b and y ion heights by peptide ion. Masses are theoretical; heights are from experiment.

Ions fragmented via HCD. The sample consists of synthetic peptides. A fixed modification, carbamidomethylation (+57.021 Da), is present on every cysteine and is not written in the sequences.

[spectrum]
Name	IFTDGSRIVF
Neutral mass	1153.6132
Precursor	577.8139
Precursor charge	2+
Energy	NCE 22
m/z (Th)	height	ion
166.086	15	y1
261.160	54	b2
265.155	9	y2
362.207	8	b3
378.239	1	y3
389.198	4	b7++
397.214	1	y7++
445.740	16	b8++
447.738	7	y8++
477.234	4	b4
495.274	22	b9++
521.272	8	y9++
534.256	1	b5
534.340	2	y4
621.372	3	y5
678.393	15	y6
777.389	5	b7
793.420	19	y7
890.473	17	b8
894.468	100	y8
989.541	11	b9
1041.536	12	y9

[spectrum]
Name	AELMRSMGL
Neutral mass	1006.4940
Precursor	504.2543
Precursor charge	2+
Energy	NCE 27
m/z (Th)	height	ion
132.102	15	y1
189.123	18	y2
201.087	47	b2
314.171	8	b3
320.164	1	y3
404.214	11	y7++
563.297	17	y5
601.313	2	b5
688.345	4	b6
694.337	53	y6
807.422	100	y7
819.385	19	b7
876.407	15	b8
936.464	5	y8

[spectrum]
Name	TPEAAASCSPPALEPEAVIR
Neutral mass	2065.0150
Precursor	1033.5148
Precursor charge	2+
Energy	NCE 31
m/z (Th)	height	ion
175.119	10	y1
199.108	12	b2
288.203	4	y2
328.150	16	b3
387.271	3	y3
399.187	21	b4
458.309	10	y4
470.225	23	b5
541.262	15	b6
596.340	15	y11++
628.294	8	b7
684.404	48	y6
813.446	15	y7
875.356	6	b9
926.531	7	y8
982.991	2	y19++
997.568	4	y9
1094.620	18	y10
1191.673	100	y11
1278.705	35	y12
1438.736	22	y13
1525.768	35	y14
1596.805	23	y15
1667.842	11	y16
1738.879	3	y17
1867.922	3	y18

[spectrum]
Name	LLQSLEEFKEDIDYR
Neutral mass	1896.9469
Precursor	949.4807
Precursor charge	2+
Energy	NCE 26
m/z (Th)	height	ion
227.175	15	b2
338.182	100	y2
355.234	24	b3
566.293	19	y4
772.367	26	y12++
810.363	23	y6
836.397	53	y13++
892.939	14	y14++
938.458	32	y7
1085.526	37	y8
1214.569	36	y9
1343.611	43	y10
1456.695	15	y11
1543.728	21	y12
1560.779	33	b13

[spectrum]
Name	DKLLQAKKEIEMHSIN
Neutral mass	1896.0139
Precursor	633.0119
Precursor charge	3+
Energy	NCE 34
m/z (Th)	height	ion
133.061	100	y1
244.129	84	b2
246.145	22	y2
333.177	4	y3
357.213	57	b3
463.295	8	b8++
470.236	20	y4
470.297	16	b4
550.774	6	y9++
584.358	5	b10++
598.356	7	b5
601.276	9	y5
614.821	4	y10++
650.340	8	y11++
714.400	14	b12++
730.319	8	y6
770.911	24	y13++
782.929	15	b13++
797.488	6	b7
826.445	11	b14++
827.453	85	y14++
843.403	6	y7
882.987	4	b15++
972.445	7	y8
1100.541	7	y9

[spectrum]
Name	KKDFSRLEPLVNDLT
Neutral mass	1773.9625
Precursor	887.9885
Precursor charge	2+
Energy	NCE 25
m/z (Th)	height	ion
120.066	1	y1
233.150	2	y2
257.197	4	b2
372.224	4	b3
462.219	3	y4
561.288	2	y5
607.848	4	b10++
657.382	24	b11++
714.404	16	b12++
771.425	18	y7
771.917	76	b13++
823.941	5	y14++
828.459	100	b14++
875.510	3	b7
1004.552	31	b8
1214.689	5	b10
1313.758	13	b11
1403.753	3	y12
1427.801	2	b12
1518.780	5	y13
1542.828	3	b13

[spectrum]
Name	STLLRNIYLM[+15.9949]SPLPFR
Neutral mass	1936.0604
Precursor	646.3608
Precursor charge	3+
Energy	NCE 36
m/z (Th)	height	ion
175.119	17	y1
189.087	9	b2
210.124	3	y3++
302.171	1	b3
315.192	5	y5++
322.187	2	y2
343.203	2	b6++
399.745	6	b7++
419.240	62	y3
481.277	3	b8++
532.324	15	y4
571.356	11	b5
629.377	100	y5
685.399	37	b6
716.409	78	y6
761.914	3	y12++
798.483	52	b7
818.456	6	y13++
863.444	29	y7
874.998	6	y14++
961.547	60	b8
976.528	10	y8
1074.631	27	b9
1139.592	1	y9
1308.698	1	b11

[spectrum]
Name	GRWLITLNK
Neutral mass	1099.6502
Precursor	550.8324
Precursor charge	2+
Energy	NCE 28
m/z (Th)	height	ion
147.113	37	y1
214.130	9	b2
261.156	71	y2
364.216	8	b6++
374.240	16	y3
400.209	3	b3
420.758	3	b7++
444.271	1	y7++
475.287	30	y4
513.293	19	b4
588.372	9	y5
626.377	59	b5
701.456	5	y6
727.425	61	b6
840.509	100	b7
887.535	10	y7
954.552	64	b8

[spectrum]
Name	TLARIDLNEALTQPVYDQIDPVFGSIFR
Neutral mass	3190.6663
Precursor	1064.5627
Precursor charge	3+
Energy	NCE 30
m/z (Th)	height	ion
175.119	9	y1
215.139	6	b2
322.187	12	y2
435.271	5	y3
449.261	3	b8++
461.761	7	y8++
513.783	26	b9++
522.303	7	y4
549.301	26	b10++
555.361	4	b5
579.325	24	y5
605.843	7	b11++
656.367	13	b12++
670.388	8	b6
720.396	6	b13++
726.393	25	y6
768.923	5	b14++
783.472	7	b7
825.462	3	y7
876.951	23	y15++
897.515	9	b8
922.515	100	y8
1021.531	3	b18++
1026.558	19	b9
1037.542	61	y9
1097.595	37	b10
1150.625	21	y10
1210.679	28	b11
1261.650	4	y22++
1278.684	10	y11
1311.727	18	b12
1393.711	18	y12
1439.785	58	b13
1556.774	16	y13
1635.906	8	b15
1655.843	3	y14
1752.896	21	y15

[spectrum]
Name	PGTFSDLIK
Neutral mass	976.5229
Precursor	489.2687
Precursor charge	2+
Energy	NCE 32
m/z (Th)	height	ion
147.113	98	y1
155.081	49	b2
256.129	16	b3
260.197	56	y2
373.281	20	y3
575.340	29	y5
605.257	18	b6
722.408	22	y6
823.456	33	y7
880.477	100	y8

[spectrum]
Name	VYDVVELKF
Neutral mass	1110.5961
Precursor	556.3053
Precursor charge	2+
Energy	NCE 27
m/z (Th)	height	ion
166.086	18	y1
263.139	63	b2
294.181	36	y2
318.192	1	y5++
367.726	1	y6++
378.166	76	b3
407.265	25	y3
473.766	1	b8++
477.234	18	b4
506.771	5	y8++
536.308	20	y4
576.303	4	b5
635.376	35	y5
705.345	5	b6
734.445	20	y6
818.429	3	b7
849.472	100	y7
946.524	1	b8
1012.535	32	y8

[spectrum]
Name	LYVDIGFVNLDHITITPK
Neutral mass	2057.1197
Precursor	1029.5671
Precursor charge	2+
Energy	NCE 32
m/z (Th)	height	ion
147.113	10	y1
244.166	71	y2
277.155	100	b2
345.213	46	y3
376.223	27	b3
491.250	69	b4
559.345	12	y5
784.446	11	y14++
809.488	13	y7
891.493	12	y16++
924.515	13	y8
1037.599	10	y9
1151.642	57	y10
1250.710	53	y11
1397.779	25	y12
1454.800	95	y13
1499.789	9	b13
1600.837	11	b14
1682.911	29	y15